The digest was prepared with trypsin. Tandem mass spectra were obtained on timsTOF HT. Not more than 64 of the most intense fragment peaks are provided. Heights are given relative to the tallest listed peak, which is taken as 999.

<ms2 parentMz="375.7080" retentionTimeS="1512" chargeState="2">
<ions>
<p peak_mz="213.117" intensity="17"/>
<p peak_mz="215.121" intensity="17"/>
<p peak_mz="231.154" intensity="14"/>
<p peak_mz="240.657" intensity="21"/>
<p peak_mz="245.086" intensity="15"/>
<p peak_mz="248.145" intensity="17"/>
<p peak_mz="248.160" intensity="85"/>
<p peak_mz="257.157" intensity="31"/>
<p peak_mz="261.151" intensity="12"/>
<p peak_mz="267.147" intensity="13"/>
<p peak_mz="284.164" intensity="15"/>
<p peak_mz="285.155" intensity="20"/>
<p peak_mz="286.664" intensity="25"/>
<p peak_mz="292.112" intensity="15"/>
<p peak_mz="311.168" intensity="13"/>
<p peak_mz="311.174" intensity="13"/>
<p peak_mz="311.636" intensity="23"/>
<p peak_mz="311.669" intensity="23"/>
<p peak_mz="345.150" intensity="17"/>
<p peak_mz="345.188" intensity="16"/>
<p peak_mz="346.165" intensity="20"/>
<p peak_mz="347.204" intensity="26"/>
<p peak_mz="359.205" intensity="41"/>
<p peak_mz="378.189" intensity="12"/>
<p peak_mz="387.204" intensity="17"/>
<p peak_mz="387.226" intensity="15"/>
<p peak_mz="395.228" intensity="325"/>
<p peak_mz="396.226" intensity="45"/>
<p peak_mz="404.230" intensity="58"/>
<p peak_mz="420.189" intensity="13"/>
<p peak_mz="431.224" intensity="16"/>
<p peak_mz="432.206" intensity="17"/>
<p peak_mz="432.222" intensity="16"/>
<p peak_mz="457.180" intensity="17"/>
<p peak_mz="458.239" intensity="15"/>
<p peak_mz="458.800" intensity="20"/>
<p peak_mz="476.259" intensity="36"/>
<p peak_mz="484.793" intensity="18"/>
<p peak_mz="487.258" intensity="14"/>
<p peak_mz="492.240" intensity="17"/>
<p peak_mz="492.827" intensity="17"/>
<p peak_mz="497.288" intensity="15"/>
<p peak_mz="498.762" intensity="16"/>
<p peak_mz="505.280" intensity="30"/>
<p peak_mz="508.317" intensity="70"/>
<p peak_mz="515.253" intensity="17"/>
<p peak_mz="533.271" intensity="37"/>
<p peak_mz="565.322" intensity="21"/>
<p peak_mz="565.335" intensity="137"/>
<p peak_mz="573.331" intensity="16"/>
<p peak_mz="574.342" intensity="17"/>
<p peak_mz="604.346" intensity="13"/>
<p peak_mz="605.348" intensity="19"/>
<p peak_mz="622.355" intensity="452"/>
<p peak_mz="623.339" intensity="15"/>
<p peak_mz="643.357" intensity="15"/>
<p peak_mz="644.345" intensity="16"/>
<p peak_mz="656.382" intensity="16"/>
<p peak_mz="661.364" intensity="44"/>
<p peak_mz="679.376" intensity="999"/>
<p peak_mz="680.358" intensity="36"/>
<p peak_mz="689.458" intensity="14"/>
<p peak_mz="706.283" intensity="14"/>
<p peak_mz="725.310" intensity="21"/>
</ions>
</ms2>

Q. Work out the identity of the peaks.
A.
248.160 y2
395.228 y3
508.317 y4
565.335 y5
622.355 y6
679.376 y7
604.346 y6-H2O
661.364 y7-H2O
285.155 internal GGGI

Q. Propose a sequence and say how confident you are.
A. {"AGGGIFTK": "secure, 99%"}

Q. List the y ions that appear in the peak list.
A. y2, y3, y4, y5, y6 and y7.

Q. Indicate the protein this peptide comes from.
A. K(+)-insensitive pyrophosphate-energized proton pump (hppA, A0ABY6HLR5), residues 185 to 192.

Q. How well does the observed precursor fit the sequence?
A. Theoretical m/z = 375.7109, thus error = -7.6 ppm.